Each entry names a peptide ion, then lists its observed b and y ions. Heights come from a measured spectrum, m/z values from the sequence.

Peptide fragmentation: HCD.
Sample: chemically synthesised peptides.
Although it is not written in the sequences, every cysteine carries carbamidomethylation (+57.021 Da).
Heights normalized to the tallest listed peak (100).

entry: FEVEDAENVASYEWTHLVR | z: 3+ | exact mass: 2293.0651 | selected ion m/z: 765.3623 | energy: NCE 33
# Mass,relative abundance,assignment
175.119,20,y1
274.187,7,y2
277.118,100,b2
376.187,8,b3
387.271,9,y3
524.330,16,y4
552.285,3,y8++
625.378,19,y5
631.320,9,y10++
680.854,3,y11++
737.875,2,y12++
802.397,7,y13++
811.457,28,y6
837.915,3,y14++
895.429,9,y15++
940.500,25,y7
959.950,3,y16++
1009.484,12,y17++
1103.563,18,y8
1190.595,40,y9
1261.632,57,y10
1360.701,9,y11
1474.744,7,y12
1603.786,3,y13

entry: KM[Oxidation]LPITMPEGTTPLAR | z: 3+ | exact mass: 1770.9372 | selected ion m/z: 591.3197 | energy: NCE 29
# Mass,relative abundance,assignment
175.119,8,y1
228.650,3,y4++
350.707,4,b6++
389.222,11,b3
416.227,1,b7++
456.293,21,y4
464.753,1,b8++
471.256,100,y9++
486.274,3,b4
536.776,6,y10++
557.341,9,y5
599.359,13,b5
608.309,1,b11++
658.388,7,y6
700.406,35,b6
715.410,48,y7
748.911,13,y14++
831.447,46,b7
844.452,21,y8
941.505,58,y9
1072.546,1,y10

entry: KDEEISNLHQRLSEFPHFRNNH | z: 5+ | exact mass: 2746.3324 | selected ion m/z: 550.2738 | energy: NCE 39
# Mass,relative abundance,assignment
156.077,100,y1
244.129,6,b2
270.120,2,y2
344.170,5,y5++
373.172,3,b3
412.699,10,y6++
461.226,12,y7++
502.214,10,b4
534.760,3,y8++
540.264,7,y4
561.282,8,y13+++
606.968,7,y14+++
615.298,5,b5
682.677,3,y16+++
687.332,16,y5
711.688,6,y17+++
816.373,3,b7
824.391,9,y6
909.948,3,y14++
921.444,10,y7

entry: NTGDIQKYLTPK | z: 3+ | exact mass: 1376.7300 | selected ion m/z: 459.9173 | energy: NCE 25
# Mass,relative abundance,assignment
147.113,4,y1
173.110,1,y3++
216.098,14,b2
229.652,1,y4++
244.166,30,y2
311.184,4,y5++
345.213,20,y3
375.231,8,y6++
388.146,1,b4
458.297,12,y4
495.803,20,y8++
501.230,1,b5
553.316,16,y9++
581.827,100,y10++
616.320,2,b11++
621.361,21,y5
629.289,1,b6
632.351,47,y11++
749.456,10,y6
757.384,1,b7
877.514,4,y7
990.598,1,y8

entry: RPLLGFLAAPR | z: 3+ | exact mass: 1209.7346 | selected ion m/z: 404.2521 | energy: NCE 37
# Mass,relative abundance,assignment
136.589,1,y2++
172.108,1,y3++
175.119,21,y1
254.161,6,b2
264.169,1,y5++
269.179,1,b5++
272.172,22,y2
342.713,1,b6++
343.209,25,y3
367.245,15,b3
414.246,100,y4
470.292,1,b9++
480.329,6,b4
527.330,25,y5
537.351,57,b5
674.398,2,y6
684.419,31,b6
731.420,3,y7
797.503,3,b7
868.540,1,b8

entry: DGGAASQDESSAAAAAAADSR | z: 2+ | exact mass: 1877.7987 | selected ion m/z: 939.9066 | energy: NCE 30
# Mass,relative abundance,assignment
175.119,11,y1
230.077,9,b3
262.151,100,y2
301.114,35,b4
372.151,52,b5
377.178,25,y3
448.215,42,y4
459.183,6,b6
519.252,59,y5
590.289,60,y6
661.326,62,y7
702.269,1,b8
732.363,59,y8
803.401,41,y9
831.312,2,b9
1076.413,2,b12
1147.450,3,b13
1218.487,5,b14
1289.524,4,b15
1360.561,2,b16
1507.662,33,y16

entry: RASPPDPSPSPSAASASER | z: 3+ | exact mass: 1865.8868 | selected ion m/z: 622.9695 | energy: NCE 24
# Mass,relative abundance,assignment
175.119,1,y1
206.619,1,b4++
228.146,1,b2
255.145,1,b5++
304.162,1,y2
312.659,1,b6++
315.178,3,b3
361.185,15,b7++
391.194,2,y3
404.701,15,b8++
412.230,1,b4
438.215,77,y9++
453.227,5,b9++
462.231,3,y4
481.731,3,y10++
496.743,11,b10++
509.283,1,b5
530.257,100,y11++
545.270,1,b11++
549.263,10,y5
573.773,2,y12++
588.786,2,b12++
620.300,13,y6
622.299,35,y13++
624.304,54,b13++
624.310,54,b6
659.823,3,b14++
691.337,7,y7
703.339,1,b15++
721.363,2,b7
738.857,1,b16++
776.866,2,y16++
778.369,8,y8
782.374,1,b17++
808.395,77,b8
820.382,1,y17++
875.422,41,y9
905.448,1,b9
962.454,9,y10
992.480,17,b10
1059.506,24,y11
1146.539,1,y12
1176.564,1,b12
1243.591,1,y13
1358.618,1,y14

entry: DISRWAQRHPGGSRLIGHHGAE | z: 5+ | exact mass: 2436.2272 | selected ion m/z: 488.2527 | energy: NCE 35
# Mass,relative abundance,assignment
148.060,100,y1
219.098,12,y2
229.118,9,b2
276.119,5,y3
338.514,2,b8+++
384.200,2,b9+++
413.178,28,y4
417.217,2,y8++
429.890,53,y13+++
472.251,7,b4
495.267,3,y9++
507.267,59,b8++
535.610,5,b14+++
538.783,5,y10++
567.294,14,y11++
570.296,8,y16+++
573.305,5,b15+++
575.797,42,b9++
593.975,12,y17+++
595.805,35,y12++
607.258,3,y6
630.006,35,b17+++
644.331,14,y13++
658.331,3,b5
675.693,27,b18+++
857.426,2,b7
1013.528,4,b8

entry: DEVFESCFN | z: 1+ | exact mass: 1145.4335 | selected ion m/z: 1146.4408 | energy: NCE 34
# Mass,relative abundance,assignment
133.061,8,y1
245.077,100,b2
280.129,25,y2
344.145,89,b3
440.160,11,y3
491.214,19,b4
527.192,4,y4
620.256,12,b5
656.234,1,y5
707.288,4,b6
803.303,2,y6
867.319,1,b7

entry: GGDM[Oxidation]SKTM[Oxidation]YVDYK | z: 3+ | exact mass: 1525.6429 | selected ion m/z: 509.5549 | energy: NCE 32
# Mass,relative abundance,assignment
115.050,17,b2
147.113,23,y1
230.077,19,b3
262.639,1,y4++
310.176,100,y2
344.171,1,y5++
377.113,4,b4
417.689,1,y6++
420.665,1,b8++
425.203,16,y3
464.145,1,b5
468.213,1,y7++
502.197,1,b9++
524.271,11,y4
532.260,6,y8++
575.776,24,y9++
592.240,2,b6
649.294,20,y10++
687.335,16,y5
693.287,3,b7
706.807,7,y11++
834.370,4,y6
840.323,5,b8
935.418,10,y7
1003.386,2,b9
1150.545,1,y9

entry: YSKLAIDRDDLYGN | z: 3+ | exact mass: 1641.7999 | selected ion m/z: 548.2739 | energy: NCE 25
# Mass,relative abundance,assignment
133.061,85,y1
190.082,73,y2
251.103,5,b2
353.146,14,y3
379.198,3,b3
396.219,1,b7++
466.230,1,y4
474.269,3,b8++
492.282,4,b4
531.783,2,b9++
563.319,4,b5
589.296,35,b10++
645.838,100,b11++
676.403,1,b6
696.859,1,y12++
727.370,65,b12++
740.376,1,y13++
755.880,52,b13++
791.430,1,b7
947.531,1,b8
967.412,1,y8
1062.558,1,b9
1177.585,2,b10
1290.669,5,b11

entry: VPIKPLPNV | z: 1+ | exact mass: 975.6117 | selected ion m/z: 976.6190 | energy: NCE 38
# Mass,relative abundance,assignment
197.128,60,b2
232.129,16,y2
310.213,14,b3
329.182,100,y3
438.307,15,b4
442.266,9,y4
535.360,11,b5
539.319,5,y5
648.444,10,b6
667.414,7,y6

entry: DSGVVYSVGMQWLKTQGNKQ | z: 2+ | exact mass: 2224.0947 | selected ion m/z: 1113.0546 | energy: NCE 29
# Mass,relative abundance,assignment
147.076,6,y1
260.088,29,b3
275.171,18,y2
359.156,100,b4
389.214,5,y3
446.236,24,y4
458.225,55,b5
574.294,8,y5
621.288,23,b6
675.342,43,y6
708.320,14,b7
709.864,10,y12++
759.398,5,y13++
802.914,20,y14++
803.437,50,y7
807.388,8,b8
864.410,11,b9
884.446,44,y15++
916.521,25,y8
933.980,35,y16++
983.514,4,y17++
995.450,6,b10
1012.025,9,y18++
1040.020,3,b19++
1055.541,22,y19++
1102.600,31,y9
1123.509,7,b11
1230.659,20,y10
1309.588,8,b12
1361.699,16,y11
1418.721,93,y12
1422.672,8,b13
1517.789,31,y13
1604.821,51,y14
1651.815,8,b15
1767.885,43,y15
1779.873,8,b16
1836.895,3,b17
1866.953,17,y16
1950.938,5,b18